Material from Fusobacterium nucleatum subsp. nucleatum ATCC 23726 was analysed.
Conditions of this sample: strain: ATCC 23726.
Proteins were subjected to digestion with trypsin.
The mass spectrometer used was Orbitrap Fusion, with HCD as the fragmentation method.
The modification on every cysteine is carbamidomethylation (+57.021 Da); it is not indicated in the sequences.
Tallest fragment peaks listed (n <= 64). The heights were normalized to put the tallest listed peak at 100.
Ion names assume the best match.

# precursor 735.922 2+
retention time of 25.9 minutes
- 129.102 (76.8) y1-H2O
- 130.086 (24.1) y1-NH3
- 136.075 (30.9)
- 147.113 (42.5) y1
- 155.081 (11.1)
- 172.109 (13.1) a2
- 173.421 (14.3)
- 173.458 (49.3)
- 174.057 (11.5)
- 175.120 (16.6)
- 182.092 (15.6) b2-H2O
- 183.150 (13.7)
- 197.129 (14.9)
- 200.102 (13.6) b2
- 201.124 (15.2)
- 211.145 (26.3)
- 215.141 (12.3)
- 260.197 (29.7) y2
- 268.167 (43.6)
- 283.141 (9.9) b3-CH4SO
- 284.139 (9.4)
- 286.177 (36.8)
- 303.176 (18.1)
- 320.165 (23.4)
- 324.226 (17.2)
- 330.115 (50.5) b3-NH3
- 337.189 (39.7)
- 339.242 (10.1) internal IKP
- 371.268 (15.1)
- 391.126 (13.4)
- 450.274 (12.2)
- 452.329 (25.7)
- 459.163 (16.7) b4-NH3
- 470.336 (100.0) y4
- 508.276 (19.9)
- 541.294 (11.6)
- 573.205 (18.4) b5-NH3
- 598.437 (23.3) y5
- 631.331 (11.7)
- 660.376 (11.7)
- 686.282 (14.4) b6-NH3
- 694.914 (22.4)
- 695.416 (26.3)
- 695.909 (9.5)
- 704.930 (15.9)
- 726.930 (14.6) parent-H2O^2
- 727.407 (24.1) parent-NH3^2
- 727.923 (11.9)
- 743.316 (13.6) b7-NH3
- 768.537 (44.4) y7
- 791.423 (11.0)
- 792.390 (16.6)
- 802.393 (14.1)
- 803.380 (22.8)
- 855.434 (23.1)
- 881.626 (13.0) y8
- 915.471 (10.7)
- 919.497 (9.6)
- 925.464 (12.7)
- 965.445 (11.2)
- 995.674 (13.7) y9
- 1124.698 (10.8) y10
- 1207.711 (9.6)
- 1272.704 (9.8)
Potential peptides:
1. QAM[+15.9949]ENLGIKPLIK (confidence 0.99)
Modified residues: oxidation on M3 | Molecular formula: C65H115N17O19S | Explained intensity: 44% | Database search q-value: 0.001 | Taxon: Fusobacterium nucleatum